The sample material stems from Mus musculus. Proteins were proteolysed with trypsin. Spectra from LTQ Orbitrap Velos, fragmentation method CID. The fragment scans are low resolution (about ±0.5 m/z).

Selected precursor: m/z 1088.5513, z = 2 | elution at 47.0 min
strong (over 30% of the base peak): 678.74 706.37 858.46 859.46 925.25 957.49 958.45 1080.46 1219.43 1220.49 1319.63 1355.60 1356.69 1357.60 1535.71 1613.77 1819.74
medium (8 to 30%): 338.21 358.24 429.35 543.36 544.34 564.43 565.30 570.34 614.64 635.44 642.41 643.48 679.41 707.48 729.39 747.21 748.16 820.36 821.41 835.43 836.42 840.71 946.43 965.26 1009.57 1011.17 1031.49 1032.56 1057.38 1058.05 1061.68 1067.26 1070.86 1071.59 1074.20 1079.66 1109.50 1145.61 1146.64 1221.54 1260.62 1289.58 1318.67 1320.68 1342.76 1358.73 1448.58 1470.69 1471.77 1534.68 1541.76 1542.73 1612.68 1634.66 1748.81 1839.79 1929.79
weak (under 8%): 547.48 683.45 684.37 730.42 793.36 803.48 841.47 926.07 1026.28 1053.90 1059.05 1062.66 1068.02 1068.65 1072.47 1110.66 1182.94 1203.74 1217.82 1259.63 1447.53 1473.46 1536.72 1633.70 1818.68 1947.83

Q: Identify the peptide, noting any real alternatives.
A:
1. [TMT6plex]-QANVSEVMGPVEAAPEYR	99%

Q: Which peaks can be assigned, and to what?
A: 338.21: y(2), 358.24: b(1), 429.35: b(2), 543.36: b(3), 564.43: y(4), 635.44: y(5), 642.41: b(4), 643.48: b(4) isotope, 706.37: y(6), 707.48: y(6) isotope, 729.39: b(5), 835.43: y(7), 858.46: b(6), 957.49: b(7), 958.45: b(7) isotope, 1031.49: y(9), 1071.59: b(8)-17, 1072.47: b(8)-17 isotope, 1079.66: parent-18(2+), 1080.46: parent-17(2+), 1145.61: b(9), 1146.64: b(9) isotope, 1219.43: y(11), 1318.67: y(12), 1470.69: b(12), 1534.68: y(14), 1541.76: b(13), 1612.68: b(14), 1633.70: y(15)

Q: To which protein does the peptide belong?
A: U4/U6 small nuclear ribonucleoprotein Prp31 (Prpf31, Q8CCF0), residues 74 to 91.

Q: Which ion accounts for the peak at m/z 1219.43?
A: Peak at m/z 1219.43, assigned y(11): the last 11 residues (MGPVEAAPEYR), charge 1+.

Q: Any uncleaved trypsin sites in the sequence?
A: No missed sites.